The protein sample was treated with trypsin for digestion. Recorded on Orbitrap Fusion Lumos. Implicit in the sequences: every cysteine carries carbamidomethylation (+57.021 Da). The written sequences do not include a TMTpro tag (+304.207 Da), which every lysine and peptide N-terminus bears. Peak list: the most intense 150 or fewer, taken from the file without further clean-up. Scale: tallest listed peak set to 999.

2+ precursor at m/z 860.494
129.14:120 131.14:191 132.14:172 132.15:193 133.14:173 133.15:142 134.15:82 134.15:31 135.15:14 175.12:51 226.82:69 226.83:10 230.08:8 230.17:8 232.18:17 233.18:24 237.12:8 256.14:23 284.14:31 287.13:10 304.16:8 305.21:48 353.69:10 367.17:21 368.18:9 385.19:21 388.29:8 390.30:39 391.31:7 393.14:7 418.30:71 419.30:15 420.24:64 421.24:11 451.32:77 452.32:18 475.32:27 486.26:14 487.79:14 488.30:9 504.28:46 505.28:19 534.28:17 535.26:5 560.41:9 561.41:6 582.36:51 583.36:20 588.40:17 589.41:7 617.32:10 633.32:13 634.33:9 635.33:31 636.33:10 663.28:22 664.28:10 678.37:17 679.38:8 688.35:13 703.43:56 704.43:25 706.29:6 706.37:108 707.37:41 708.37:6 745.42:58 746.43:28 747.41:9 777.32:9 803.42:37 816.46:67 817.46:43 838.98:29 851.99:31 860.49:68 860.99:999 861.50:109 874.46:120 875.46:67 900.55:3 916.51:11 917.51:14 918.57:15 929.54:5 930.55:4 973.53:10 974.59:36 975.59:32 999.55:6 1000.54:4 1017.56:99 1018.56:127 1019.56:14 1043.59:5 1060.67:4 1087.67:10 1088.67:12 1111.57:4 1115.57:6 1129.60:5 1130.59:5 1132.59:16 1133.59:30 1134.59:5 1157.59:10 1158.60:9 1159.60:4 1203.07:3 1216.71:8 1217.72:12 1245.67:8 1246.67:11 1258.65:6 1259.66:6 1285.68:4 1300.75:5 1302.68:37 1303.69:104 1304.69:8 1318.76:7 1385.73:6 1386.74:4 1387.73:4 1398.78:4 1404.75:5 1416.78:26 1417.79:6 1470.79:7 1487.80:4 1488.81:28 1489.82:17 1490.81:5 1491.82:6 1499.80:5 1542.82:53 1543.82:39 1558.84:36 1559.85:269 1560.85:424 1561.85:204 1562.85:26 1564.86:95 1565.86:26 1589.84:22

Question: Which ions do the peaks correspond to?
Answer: 129.14 reporter | 131.14 reporter | 132.14 reporter | 132.15 reporter | 133.14 reporter | 133.15 reporter | 134.15 reporter | 134.15 reporter | 135.15 reporter | 175.12 y1 | 287.13 y2-17 | 304.16 y2 | 305.21 intact tag | 390.30 a1 | 391.31 a1 M+1 | 418.30 b1 | 419.30 b1 M+1 | 475.32 b2 | 504.28 y4 | 505.28 y4 M+1 | 560.41 a3 | 561.41 a3 M+1 | 588.40 b3 | 589.41 b3 M+1 | 633.32 y5 | 634.33 y5 M+1 | 703.43 b4 | 704.43 b4 M+1 | 803.42 y7 | 851.99 p-17^2 | 860.49 p^2 | 916.51 y8 | 974.59 b7 | 975.59 b7 M+1 | 999.55 y9-18 | 1000.54 y9-18 M+1 | 1017.56 y9 | 1087.67 b8 | 1088.67 b8 M+1 | 1132.59 y10 | 1216.71 b9 | 1245.67 y11 | 1246.67 y11 M+1 | 1302.68 y12

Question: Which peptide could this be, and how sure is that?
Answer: LGLDTLGIETVER
Reliability: 0.99

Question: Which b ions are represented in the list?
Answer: b1, b2, b3, b4, b7, b8 and b9.

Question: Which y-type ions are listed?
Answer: y1, y2, y4, y5, y7, y8, y9, y10, y11 and y12.

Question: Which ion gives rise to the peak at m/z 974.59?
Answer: The signal at m/z 974.59 is annotated b7: the first 7 residues (LGLDTLG), charge 1+.